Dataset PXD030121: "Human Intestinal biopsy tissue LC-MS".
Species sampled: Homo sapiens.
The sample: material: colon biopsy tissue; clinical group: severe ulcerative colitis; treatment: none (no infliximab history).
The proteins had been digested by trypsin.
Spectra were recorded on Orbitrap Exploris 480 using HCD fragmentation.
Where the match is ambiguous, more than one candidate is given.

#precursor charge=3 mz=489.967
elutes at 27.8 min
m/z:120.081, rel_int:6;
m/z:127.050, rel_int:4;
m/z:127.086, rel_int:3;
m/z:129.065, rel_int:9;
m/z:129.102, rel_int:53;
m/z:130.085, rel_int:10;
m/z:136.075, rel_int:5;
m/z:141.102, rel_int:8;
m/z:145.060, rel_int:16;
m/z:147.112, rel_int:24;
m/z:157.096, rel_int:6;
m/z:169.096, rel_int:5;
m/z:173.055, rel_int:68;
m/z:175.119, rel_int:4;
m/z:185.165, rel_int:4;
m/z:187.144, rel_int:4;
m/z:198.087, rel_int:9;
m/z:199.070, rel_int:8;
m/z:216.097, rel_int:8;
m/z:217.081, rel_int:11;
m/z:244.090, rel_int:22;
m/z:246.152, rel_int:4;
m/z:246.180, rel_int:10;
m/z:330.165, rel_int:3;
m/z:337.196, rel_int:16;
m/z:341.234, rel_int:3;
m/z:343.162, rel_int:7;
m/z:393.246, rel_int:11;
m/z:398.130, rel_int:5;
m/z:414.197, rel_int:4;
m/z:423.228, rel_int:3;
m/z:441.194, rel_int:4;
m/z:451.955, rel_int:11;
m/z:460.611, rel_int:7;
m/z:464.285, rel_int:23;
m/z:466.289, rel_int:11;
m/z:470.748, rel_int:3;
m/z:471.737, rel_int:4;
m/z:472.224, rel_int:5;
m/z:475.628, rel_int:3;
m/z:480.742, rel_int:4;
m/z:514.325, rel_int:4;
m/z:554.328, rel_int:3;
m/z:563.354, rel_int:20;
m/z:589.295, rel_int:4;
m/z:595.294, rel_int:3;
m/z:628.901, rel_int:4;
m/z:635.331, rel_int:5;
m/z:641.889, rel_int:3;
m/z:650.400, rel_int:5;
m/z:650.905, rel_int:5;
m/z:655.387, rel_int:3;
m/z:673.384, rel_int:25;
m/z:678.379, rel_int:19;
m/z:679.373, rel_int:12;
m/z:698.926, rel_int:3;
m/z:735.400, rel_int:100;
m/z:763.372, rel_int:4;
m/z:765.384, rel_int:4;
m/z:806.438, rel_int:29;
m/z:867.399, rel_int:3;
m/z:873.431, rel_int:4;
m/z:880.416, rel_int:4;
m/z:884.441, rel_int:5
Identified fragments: 147.112 is y1 +K | 673.384 is y7 | 337.196 is y7^2+ | 514.325 is y10^2+ +ILK | 650.400 is y12^2+ +TK[+43.0058] | 698.926 is y13^2+ +P | 169.096 is b2 +AP | 554.328 is b5 +TK[+43.0058]I | 129.102 is y1-H2O | 130.085 is y1-NH3 | 641.889 is y12-NH3^2+ | 423.228 is b4-H2O | 466.289 is b9-H2O^2+ | 141.102 is a2 | 650.905 is y12^2+ iso1
Candidate: APTK[+43.0058]ILKPGSTALK - speculative
Observed mass: 1466.879 Da